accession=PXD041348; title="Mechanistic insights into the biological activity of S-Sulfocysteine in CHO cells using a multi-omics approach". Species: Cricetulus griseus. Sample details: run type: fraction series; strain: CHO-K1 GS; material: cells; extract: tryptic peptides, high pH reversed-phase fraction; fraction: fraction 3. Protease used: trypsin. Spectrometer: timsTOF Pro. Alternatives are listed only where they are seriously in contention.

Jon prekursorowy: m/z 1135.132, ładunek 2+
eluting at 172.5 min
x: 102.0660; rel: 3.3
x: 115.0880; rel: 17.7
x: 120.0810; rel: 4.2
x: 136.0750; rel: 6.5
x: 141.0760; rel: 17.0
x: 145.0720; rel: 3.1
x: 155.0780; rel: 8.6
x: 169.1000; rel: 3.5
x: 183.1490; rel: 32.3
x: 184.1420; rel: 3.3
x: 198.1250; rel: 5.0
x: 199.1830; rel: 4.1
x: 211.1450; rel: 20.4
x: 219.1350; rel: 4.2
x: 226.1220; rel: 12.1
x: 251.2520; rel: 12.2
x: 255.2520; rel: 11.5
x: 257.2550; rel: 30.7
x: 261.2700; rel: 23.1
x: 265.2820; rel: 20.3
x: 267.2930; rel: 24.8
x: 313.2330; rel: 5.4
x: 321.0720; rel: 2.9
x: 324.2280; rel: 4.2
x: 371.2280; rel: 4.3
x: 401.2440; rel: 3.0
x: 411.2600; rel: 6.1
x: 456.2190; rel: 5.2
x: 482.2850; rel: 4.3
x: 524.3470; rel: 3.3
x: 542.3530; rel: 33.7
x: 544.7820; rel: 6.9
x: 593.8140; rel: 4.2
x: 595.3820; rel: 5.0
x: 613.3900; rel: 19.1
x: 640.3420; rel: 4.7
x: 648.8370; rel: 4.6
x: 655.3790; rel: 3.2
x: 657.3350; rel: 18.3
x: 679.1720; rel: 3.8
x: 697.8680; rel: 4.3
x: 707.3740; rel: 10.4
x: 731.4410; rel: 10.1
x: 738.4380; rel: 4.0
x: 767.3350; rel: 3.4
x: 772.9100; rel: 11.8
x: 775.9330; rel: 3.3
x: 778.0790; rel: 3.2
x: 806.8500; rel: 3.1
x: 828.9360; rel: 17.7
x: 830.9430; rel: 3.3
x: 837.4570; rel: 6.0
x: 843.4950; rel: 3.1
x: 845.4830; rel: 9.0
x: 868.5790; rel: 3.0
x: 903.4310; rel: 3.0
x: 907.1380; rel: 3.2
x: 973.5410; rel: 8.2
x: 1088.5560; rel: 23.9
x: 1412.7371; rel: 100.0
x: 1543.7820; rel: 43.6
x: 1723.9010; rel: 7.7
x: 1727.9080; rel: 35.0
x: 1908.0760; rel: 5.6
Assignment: [+304.2071]-GAANINQDPQVMLAPLISI
Assignment confidence: 99%
Other possibilities: none close
Modified residues: a TMTpro tag on the N-terminus; Explained intensity: 49%; Bonds covered: 9 of 18; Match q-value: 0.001
Identified fragments:
- int PL-28, 183.15
- int PL, 211.15
- y2, 219.14
- int PLI, 324.23
- int PLIS, 411.26
- y5-18, 524.35
- y5, 542.35
- y6-18, 595.38
- y6, 613.39
- b5, 731.44
- b6, 845.48
- b7, 973.54
- b8, 1088.56
- b11, 1412.74
- b12, 1543.78
- b14, 1727.91